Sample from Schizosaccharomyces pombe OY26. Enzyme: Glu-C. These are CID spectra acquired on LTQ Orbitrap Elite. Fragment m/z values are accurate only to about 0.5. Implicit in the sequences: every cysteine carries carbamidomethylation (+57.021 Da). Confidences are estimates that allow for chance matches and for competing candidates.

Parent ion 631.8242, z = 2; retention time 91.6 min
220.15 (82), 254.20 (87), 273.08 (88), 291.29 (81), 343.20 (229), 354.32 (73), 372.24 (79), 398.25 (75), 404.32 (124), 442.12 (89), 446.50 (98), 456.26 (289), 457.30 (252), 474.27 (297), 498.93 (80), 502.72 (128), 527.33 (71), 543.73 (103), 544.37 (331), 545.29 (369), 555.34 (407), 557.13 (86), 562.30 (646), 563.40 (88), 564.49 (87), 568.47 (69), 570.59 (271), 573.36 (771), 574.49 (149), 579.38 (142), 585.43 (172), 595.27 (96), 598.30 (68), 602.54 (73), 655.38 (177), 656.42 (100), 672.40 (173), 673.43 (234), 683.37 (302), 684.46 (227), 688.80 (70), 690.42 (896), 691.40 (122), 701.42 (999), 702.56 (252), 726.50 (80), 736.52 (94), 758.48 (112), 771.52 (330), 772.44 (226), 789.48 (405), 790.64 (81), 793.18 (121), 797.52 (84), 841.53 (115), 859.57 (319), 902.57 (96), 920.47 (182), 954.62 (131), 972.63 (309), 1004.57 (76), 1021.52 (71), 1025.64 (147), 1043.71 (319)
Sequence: AGLTMVQGTLANS, probability 0.99
PTMs: none | Precursor mass error: +0.2 ppm | Matched intensity: 65% | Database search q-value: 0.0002 | Protein match: DNA-directed RNA polymerase I subunit rpa43 (rpa43, O43036) | Protein's organism: Schizosaccharomyces pombe | Precursor neutral mass: 1261.634 Da | Stretches of unproven order: A1-L3, N12-S13
Peak annotations:
* 220.15 = y2
* 291.29 = y3
* 343.20 = b4
* 404.32 = y4
* 456.26 = b5-H2O
* 474.27 = b5
* 555.34 = b6-H2O
* 562.30 = y6
* 563.40 = y6 M+1
* 573.36 = b6
* 574.49 = b6 M+1
* 672.40 = y7-H2O
* 673.43 = a7 or y7-NH3
* 683.37 = b7-H2O
* 690.42 = y7
* 691.40 = y7 M+1
* 701.42 = b7
* 702.56 = b7 M+1
* 758.48 = b8
* 789.48 = y8
* 790.64 = y8 M+1
* 841.53 = b9-H2O
* 859.57 = b9
* 920.47 = y9
* 954.62 = b10-H2O
* 972.63 = b10
* 1004.57 = y10-NH3
* 1021.52 = y10
* 1025.64 = b11-H2O
* 1043.71 = b11